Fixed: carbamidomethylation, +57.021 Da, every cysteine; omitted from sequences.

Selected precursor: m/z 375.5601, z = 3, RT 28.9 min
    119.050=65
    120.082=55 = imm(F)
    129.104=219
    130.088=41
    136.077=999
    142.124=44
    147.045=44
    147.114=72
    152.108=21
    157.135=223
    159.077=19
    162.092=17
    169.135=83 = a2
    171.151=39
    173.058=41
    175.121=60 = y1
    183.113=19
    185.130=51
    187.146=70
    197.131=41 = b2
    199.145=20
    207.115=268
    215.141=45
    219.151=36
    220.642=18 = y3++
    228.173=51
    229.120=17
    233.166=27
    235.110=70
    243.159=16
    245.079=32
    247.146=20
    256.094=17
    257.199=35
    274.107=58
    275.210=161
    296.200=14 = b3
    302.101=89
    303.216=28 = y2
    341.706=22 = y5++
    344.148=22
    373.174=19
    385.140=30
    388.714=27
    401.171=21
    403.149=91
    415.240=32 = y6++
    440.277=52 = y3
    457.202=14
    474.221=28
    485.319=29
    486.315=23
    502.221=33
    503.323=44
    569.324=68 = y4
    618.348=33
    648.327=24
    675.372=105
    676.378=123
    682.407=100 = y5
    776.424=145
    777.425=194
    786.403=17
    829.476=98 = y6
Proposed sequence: PVVFLEHKR (confidence 0.90)
PTMs: none; Molecular formula: C53H85N15O12; Theoretical neutral mass: 1123.6502 Da; Share of listed intensity explained: 14%; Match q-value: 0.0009; Measured neutral mass: 1123.658 Da; Residues whose order the peaks leave open: P1-V2

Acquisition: Digestion enzyme: trypsin. Instrument = Orbitrap Fusion Lumos; fragmentation = HCD.